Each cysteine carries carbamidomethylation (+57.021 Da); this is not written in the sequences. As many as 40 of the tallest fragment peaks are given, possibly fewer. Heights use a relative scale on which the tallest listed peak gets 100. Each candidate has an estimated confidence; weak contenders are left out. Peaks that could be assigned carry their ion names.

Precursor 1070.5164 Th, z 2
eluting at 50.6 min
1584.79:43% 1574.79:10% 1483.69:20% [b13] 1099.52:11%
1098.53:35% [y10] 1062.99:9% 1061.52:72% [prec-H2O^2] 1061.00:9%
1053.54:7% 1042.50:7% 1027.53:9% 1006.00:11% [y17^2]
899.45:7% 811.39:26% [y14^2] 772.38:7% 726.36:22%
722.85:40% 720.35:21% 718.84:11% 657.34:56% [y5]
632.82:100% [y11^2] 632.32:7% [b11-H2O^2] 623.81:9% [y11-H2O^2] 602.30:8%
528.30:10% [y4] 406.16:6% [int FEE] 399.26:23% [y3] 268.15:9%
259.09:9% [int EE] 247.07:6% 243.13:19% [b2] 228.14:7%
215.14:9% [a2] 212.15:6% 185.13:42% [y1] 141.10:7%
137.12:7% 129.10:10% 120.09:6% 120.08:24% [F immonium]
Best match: ELFEELDR[Label:13C(6)15N(4)]PAASDEELTR[Label:13C(6)15N(4)], 99%
Modified residues: a heavy SILAC label on R8 and a heavy SILAC label on R18
Chemical formula: C78[13C]12H142N16[15N]8O35
Monoisotopic mass: 2139.0235 Da
Bond coverage: 9 of 17
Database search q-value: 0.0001
Protein match: Probable ATP-dependent RNA helicase DHX37 (DHX37, Q8IY37)
Position in protein: 811-828
Protein's organism: Homo sapiens
Residues whose order the peaks leave open: F3-E4, E5-D7, P9-D13, L16-T17

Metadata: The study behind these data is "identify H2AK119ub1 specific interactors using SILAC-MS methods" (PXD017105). This sample is of Homo sapiens origin. Conditions of this sample: strain: HEK293T; material: nuclear extract pull-down; extract: mononucleosome pull-down, in-gel digest; bait: H2AK119ub1 mononucleosome and unmodified H2A mononucleosome mixed. Cleavage enzyme: trypsin. Instrument used: Q Exactive. Fragmentation used: HCD.